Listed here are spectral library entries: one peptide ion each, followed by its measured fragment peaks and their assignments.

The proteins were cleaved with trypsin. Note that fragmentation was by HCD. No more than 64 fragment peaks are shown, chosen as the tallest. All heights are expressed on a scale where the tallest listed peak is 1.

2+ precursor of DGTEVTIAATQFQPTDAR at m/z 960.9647
120.081,0.05 immonium F
129.101,0.08
136.075,0.07
147.112,0.04
175.119,0.14 y1+
201.123,0.08 int(VT)
213.087,0.06
229.119,0.04 int(EV)
246.155,0.55 y2+
256.092,0.13 b3-H2O+
274.101,0.08 b3+
288.115,0.06
312.155,0.05 int(TEV-H2O)
330.165,0.05 int(TEV)
361.183,0.04 y3+
385.133,0.27 b4-H2O+
387.186,0.05 int(GTEV)
403.144,0.19 b4+
468.174,0.06
470.223,0.05
474.218,0.06 a5+
484.199,0.14 b5-H2O+
486.181,0.07
502.212,0.12 b5+
542.254,0.06 y5-NH3+
559.283,0.76 y5+
567.236,0.09
581.255,0.11
585.247,0.26 b6-H2O+
599.266,0.11
603.260,0.13 b6+
652.302,0.04
656.282,0.06
669.326,0.05 y6-H2O+
670.316,0.11 y6-NH3+
680.322,0.09
687.340,0.17 y6+
698.333,0.17 b7-H2O+
716.345,0.05 b7+
751.359,0.06
769.372,0.12 b8-H2O+
787.383,0.08 b8+
834.409,0.39 y7+
840.408,0.07 b9-H2O+
858.410,0.05 b9+
943.450,0.16
945.441,0.06 y8-NH3+
963.478,0.11
1063.515,0.49 y9+
1081.508,0.15
1082.503,0.25
1116.536,0.04 y10-H2O+
1117.525,0.05 y10-NH3+
1134.551,0.61 y10+
1160.533,0.05
1186.573,0.05
1187.580,0.10 y11-H2O+
1205.588,1.00 y11+
1245.629,0.20
1318.670,0.27 y12+
1320.660,0.04
1419.715,0.42 y13+
1518.796,0.06 y14+
1519.774,0.06
Posterior probability: 99%

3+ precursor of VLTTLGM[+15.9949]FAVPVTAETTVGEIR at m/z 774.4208
120.081,0.75 immonium F
129.102,0.42
136.076,0.52
147.113,0.15
169.133,0.62 int(VP-CO)
173.092,0.17 int(TA)
173.128,0.17 int(VT-CO)
175.119,0.29 y1+
185.165,0.37 a2+
197.129,0.46 int(VP)
201.123,0.19 int(VT)
213.159,0.38 b2+
215.138,0.16 int(LT)
227.102,0.20
244.165,0.27
280.165,0.50 int(PVT-H2O)
288.202,0.42 y2+
298.176,0.39 int(PVT)
299.105,0.16
376.196,0.15
391.234,0.22
417.241,0.13 y3+
474.267,0.75 y4+
498.258,0.23 int(PVTAE)
573.336,0.52 y5+
574.331,0.12
620.255,0.27
627.831,0.16 y12-H2O++
628.341,0.13
636.842,0.26 y12++
674.383,0.56 y6+
732.391,0.13 b7+
733.346,0.18
738.353,0.13
755.402,0.12
802.433,0.14
806.406,0.15
819.405,0.15
847.388,0.23
879.461,0.13 b8+
886.479,0.18
904.472,0.71 y8+
914.474,0.12
919.477,0.12
931.495,0.12
932.493,0.26 b9-H2O+
948.436,0.30
949.512,0.21
950.503,0.38 b9+
975.510,0.53 y9+
1031.563,0.29 b10-H2O+
1032.551,0.18
1048.579,0.25
1049.568,0.48 b10+
1058.548,0.16 y10-H2O+
1063.468,0.65
1076.557,1.00 y10+
1105.575,0.15
1106.584,0.17
1162.530,0.33
1175.623,0.18 y11+
1254.670,0.23 y12-H2O+
1272.677,0.82 y12+
1275.610,0.17
Posterior probability: 99%

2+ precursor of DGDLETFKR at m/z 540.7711
120.081,0.04 immonium F
127.050,0.03
127.203,0.03
129.102,0.13
136.076,0.13
145.061,0.11 a2+
147.113,0.11
157.134,0.11
173.055,0.21 b2+
175.119,0.39 y1+
185.129,0.03
187.108,0.03
189.087,0.04
198.087,0.04
198.205,0.03
198.223,0.05
199.180,0.15
201.123,0.18 int(DL-CO)
215.139,0.07 int(LE-CO)
216.098,0.10
229.117,0.04 int(DL)
237.124,0.02
243.134,0.10 int(LE)
244.166,0.11
270.072,0.09 b3-H2O+
276.168,0.03 y4++
288.082,0.83 b3+
303.214,0.11 y2+
303.377,0.07
331.684,0.07 y5-H2O++
340.689,0.03 y5++
373.171,0.07 a4+
388.228,0.03 y6-H2O++
397.175,0.03
397.231,0.37 y6++
401.164,0.03 b4+
416.191,0.03
445.739,0.04 y7-H2O++
450.283,0.20 y3+
454.746,0.14 y7++
474.251,0.07 y8-H2O++
483.256,0.36 y8++
506.216,0.11
522.237,0.03
522.758,0.02
523.255,0.03
531.763,0.19 precursor-H2O++
551.330,0.79 y4+
635.249,0.13
662.363,0.19 y5-H2O+
663.354,0.04
680.372,1.00 y5+
703.335,0.04
748.338,0.21
793.457,0.38 y6+
816.408,0.03
831.377,0.08
854.366,0.22
879.388,0.03
895.363,0.03
902.423,0.04
908.487,0.15 y7+
967.442,0.10
975.485,0.02
Posterior probability: 99%